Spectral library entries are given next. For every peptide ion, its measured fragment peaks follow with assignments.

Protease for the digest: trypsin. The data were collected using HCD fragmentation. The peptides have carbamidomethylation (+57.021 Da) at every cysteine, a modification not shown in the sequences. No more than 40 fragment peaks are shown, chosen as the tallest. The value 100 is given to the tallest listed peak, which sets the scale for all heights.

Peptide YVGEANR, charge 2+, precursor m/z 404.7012
147.112 6
149.023 1
157.012 2
158.092 2 y1-NH3
158.963 1
174.992 8
175.118 9 y1
185.080 2
186.084 2
187.071 1 GE internal
190.122 2
235.123 1
235.143 59 a2
244.091 2
250.999 2
255.110 1
258.108 1 GEA internal
263.138 4 b2
265.085 2
266.161 1
272.134 4 y2-NH3
289.164 2 y2
343.171 2 y3-NH3
345.212 1
360.197 13 y3
468.294 2
489.243 2 y4
511.225 2
512.217 1
517.307 2
528.252 2 y5-H2O
529.240 5
532.284 2
546.086 1
546.261 100 y5
547.342 2
567.360 1
645.329 21 y6
695.356 2
788.312 1
Estimated confidence: 0.99

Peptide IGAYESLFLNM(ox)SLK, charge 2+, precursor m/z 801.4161
147.112 12 y1
171.113 87 b2
197.128 18
207.112 27 AY-CO internal
215.139 7
235.108 15 AY internal
242.150 76 b3
265.118 20 YE-CO internal
292.129 20 GAY internal
293.112 50 YE internal
311.172 7
347.229 17 y3
362.134 6 YES-H2O internal
377.218 30
380.146 14 YES internal
393.178 6
421.171 28 GAYE internal
430.268 6 y4-CH4SO
494.266 15 y4
544.309 29 y5-CH4SO
603.281 12 b6-H2O
608.309 38 y5
621.291 11 b6
657.393 28 y6-CH4SO
721.391 49 y6
804.463 55 y7-CH4SO
868.459 100 y7
917.543 28 y8-CH4SO
981.543 37 y8
1004.577 73 y9-CH4SO
1068.576 95 y9
1115.611 12
1133.609 39
1134.631 27
1180.613 12
1197.614 47 y10
1296.682 17 y11-CH4SO
1360.688 17 y11
1424.737 15 y13-CH4SO
1488.733 15 y13
Estimated confidence: 0.99

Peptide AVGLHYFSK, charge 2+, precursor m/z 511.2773
143.118 100 a2
147.113 13 y1
171.113 28 b2
185.165 3
189.087 7
216.133 3 y2-H2O
217.081 7
228.134 22 b3
234.144 18 y2
273.134 11 HY-CO internal
290.161 12
301.129 20 HY internal
308.171 43 GLH internal
313.224 3
341.171 16 y5^2+
360.181 3
381.213 18 y3
397.714 3 y6^2+
426.224 19 y7^2+
430.187 7
443.241 11
448.200 3 HYF internal
450.284 3 a5
471.234 30 GLHY internal
475.757 13 y8^2+
476.260 13 y8^2+ isotope
478.278 8 b5
544.275 29 y4
590.307 7
618.300 17
622.305 2
641.340 6 b6
681.337 31 y5
705.336 9
719.349 5
794.424 8 y6
806.388 9
816.403 5
833.434 3 y7-H2O
851.439 58 y7
Estimated confidence: 0.99

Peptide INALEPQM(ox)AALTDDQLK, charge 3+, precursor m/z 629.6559
147.113 23 y1
157.134 10 AL-CO internal
159.092 9
183.113 11
185.129 23 AL internal
186.087 9 NA internal
200.140 31 a2
226.119 55 PQ internal
228.135 84 b2
243.135 10 LE internal
260.197 11 y2
299.172 79 b3
367.235 27
371.230 10 y3-NH3
373.155 54 PQM(ox) internal
388.257 10 y3
428.216 41 NALE internal
444.193 18 PQM(ox)A internal
457.227 13
460.169 9 TDDQ internal
484.190 14
503.287 30 y4
515.232 14 PQM(ox)AA internal
541.297 41 b5
557.369 14
573.258 14
600.349 13
616.300 10 y11-H2O^2+
618.310 46 y5
641.842 9
673.832 22 y12^2+
719.358 100 y6
766.411 25 b7
832.443 100 y7
903.478 69 y8
974.516 53 y9
989.548 30
1033.545 10
1057.563 13
1121.546 13 y10
Estimated confidence: 0.99